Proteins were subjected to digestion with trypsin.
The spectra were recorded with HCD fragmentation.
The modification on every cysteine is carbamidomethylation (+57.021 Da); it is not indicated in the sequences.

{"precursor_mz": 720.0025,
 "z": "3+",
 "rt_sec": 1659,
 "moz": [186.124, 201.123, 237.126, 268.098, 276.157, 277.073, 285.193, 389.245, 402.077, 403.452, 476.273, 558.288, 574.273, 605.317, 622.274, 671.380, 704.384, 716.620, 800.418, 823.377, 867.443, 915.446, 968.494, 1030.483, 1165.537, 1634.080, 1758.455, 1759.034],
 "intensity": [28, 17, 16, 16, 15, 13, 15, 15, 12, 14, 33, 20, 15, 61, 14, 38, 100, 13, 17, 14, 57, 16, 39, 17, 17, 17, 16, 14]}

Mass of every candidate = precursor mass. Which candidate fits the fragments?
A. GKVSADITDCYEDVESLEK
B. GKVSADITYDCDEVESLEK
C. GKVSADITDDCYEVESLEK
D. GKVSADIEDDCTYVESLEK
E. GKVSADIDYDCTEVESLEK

It is D, GKVSADIEDDCTYVESLEK.

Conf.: 99%
Interpreted peaks: b2 (186.124); SL internal (201.123); y2 (276.157); b3 (285.193); y3 (389.245); y4 (476.273); b6 (558.288); y5 (605.317); y10(2+) (622.274); b7 (671.380); y6 (704.384); b8 (800.418); y7 (867.443); b9 (915.446); y8 (968.494); b10 (1030.483)